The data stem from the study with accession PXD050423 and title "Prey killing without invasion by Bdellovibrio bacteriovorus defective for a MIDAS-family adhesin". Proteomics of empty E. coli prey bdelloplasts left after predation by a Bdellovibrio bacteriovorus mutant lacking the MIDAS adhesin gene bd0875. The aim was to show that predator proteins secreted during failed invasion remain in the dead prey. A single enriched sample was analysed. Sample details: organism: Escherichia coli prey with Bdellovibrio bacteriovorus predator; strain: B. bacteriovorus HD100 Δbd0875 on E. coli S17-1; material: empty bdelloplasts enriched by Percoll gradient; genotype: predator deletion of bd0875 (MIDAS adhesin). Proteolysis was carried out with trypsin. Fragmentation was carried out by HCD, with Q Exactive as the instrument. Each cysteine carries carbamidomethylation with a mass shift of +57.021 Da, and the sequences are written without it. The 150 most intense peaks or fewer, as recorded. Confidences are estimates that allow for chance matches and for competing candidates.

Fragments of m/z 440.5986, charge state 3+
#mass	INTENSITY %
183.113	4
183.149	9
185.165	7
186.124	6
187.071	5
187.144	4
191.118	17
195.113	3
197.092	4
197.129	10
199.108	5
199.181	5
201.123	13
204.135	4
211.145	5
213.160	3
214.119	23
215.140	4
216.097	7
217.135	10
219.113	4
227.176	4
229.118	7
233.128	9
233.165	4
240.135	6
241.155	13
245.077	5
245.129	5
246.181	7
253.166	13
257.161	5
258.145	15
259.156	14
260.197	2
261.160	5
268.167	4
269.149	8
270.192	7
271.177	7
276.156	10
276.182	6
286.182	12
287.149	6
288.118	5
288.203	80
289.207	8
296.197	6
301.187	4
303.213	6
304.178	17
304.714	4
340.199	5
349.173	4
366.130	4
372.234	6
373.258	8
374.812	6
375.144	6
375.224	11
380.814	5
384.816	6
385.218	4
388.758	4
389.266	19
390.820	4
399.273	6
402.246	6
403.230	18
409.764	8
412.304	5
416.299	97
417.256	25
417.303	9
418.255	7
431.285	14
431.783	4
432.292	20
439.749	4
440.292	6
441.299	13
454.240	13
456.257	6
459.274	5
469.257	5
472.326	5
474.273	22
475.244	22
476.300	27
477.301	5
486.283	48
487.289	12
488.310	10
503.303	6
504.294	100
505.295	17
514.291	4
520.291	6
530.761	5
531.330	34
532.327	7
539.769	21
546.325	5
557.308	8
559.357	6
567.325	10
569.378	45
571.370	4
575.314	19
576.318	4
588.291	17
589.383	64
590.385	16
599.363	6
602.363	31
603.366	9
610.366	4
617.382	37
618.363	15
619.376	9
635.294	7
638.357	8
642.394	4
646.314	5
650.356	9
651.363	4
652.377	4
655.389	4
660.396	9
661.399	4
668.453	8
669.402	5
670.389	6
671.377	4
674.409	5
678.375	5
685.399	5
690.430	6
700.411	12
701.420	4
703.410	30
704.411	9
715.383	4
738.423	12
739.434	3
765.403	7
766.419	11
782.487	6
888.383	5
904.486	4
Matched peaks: y2 303.213 | y3 416.299 | y4 531.330 | y5 602.363 | y6 703.410 | b2 304.178 | b3 417.256 | b4 504.294 | b5 617.382 | b8 904.486 | y2-17 286.182 | y3-17 399.273 | y4-17 514.291 | y4-18^2+ 257.161 | y6-18 685.399 | b2-17 287.149 | b4-18 486.283 | b5-18 599.363 | b6-18 700.411 | a2 276.182 | a3 389.266 | a4 476.300 | a5 589.383 | p^2+ 660.396 | TAD internal 288.118 | DLR internal 385.218 | ADLR internal 456.257 | y3 M+1 417.303 | a4 M+1 477.301 | b4-18 M+1 487.289 | b4 M+1 505.295 | a5 M+1 590.385 | y5 M+1 603.366 | b6-18 M+1 701.420 | y6 M+1 704.411
Top candidate: RFLSLTADLRK
Confidence: confident
Modifications: none
Formula: C59H102N18O16
Calculated monoisotopic mass: 1318.7721 Da
Explained intensity: 42%
Backbone bonds with an ion: 8 of 10
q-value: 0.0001
Residues whose order the peaks leave open: R1-F2, R10-K11